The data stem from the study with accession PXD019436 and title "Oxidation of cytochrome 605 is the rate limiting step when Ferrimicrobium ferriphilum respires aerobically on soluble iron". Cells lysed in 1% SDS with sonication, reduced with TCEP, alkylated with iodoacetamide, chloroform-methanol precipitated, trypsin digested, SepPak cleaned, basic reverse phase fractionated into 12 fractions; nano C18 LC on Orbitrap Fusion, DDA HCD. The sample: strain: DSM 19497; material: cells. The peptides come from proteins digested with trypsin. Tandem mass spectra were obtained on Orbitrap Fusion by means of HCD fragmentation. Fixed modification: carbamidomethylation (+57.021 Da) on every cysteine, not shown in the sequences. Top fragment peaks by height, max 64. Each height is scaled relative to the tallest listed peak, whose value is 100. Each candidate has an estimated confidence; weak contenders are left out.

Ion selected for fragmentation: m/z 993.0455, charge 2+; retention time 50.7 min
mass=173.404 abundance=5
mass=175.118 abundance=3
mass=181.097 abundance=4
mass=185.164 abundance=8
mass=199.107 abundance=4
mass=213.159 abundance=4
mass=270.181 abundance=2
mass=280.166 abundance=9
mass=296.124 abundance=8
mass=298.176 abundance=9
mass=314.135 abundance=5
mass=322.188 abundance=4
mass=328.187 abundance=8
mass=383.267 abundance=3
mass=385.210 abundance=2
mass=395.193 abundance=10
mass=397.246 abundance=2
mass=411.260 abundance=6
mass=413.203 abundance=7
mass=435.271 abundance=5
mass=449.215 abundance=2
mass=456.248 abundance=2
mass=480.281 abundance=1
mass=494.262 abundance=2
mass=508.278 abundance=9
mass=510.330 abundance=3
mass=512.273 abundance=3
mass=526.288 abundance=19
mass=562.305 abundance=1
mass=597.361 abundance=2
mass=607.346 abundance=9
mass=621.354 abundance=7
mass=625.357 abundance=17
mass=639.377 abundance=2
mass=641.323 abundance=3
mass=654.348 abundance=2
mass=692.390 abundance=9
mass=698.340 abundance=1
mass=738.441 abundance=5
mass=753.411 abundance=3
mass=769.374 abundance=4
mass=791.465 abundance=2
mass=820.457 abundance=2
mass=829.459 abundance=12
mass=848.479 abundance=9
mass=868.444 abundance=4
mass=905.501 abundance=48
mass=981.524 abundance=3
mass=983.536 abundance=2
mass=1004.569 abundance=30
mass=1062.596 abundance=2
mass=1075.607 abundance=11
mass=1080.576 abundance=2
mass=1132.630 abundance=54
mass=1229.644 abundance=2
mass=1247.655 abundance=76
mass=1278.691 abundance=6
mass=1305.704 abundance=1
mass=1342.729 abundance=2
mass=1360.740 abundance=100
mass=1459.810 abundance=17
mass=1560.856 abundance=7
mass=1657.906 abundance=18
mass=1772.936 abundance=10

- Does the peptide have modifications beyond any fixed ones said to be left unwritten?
  No reportable modification.

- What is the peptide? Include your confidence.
  VIDPTVIDGAVGGVAWLFR (0.99)

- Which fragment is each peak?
  175.118: y1
181.097: PT-H2O internal
185.164: a2
199.107: PT internal
213.159: b2
280.166: PTV-H2O internal
296.124: DPT-H2O internal
298.176: PTV internal
314.135: DPT internal
322.188: y2
328.187: b3
385.210: VIDG internal
411.260: PTVI internal
413.203: DPTV internal
435.271: y3
508.278: b5-H2O
526.288: b5
597.361: a6
607.346: b6-H2O
621.354: y4
625.357: b6
692.390: y5
738.441: b7
791.465: y6
820.457: y16-H2O++
829.459: y16++
848.479: y7
905.501: y8
981.524: b10
1004.569: y9
1075.607: y10
1132.630: y11
1229.644: y12-H2O
1247.655: y12
1342.729: y13-H2O
1360.740: y13
1459.810: y14
1560.856: y15
1657.906: y16
1772.936: y17

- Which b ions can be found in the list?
  b2, b3, b5, b6, b7 and b10.

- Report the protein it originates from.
  NADH-quinone oxidoreductase subunit L (nuoL, A0A0D8FYQ5), residues 569 to 587.

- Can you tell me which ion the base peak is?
  For m/z 1360.740, the assignment is y13: the last 13 residues (IDGAVGGVAWLFR), charge 1+.

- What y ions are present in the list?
  y1, y2, y3, y4, y5, y6, y7, y8, y9, y10, y11, y12, y13, y14, y15, y16 and y17.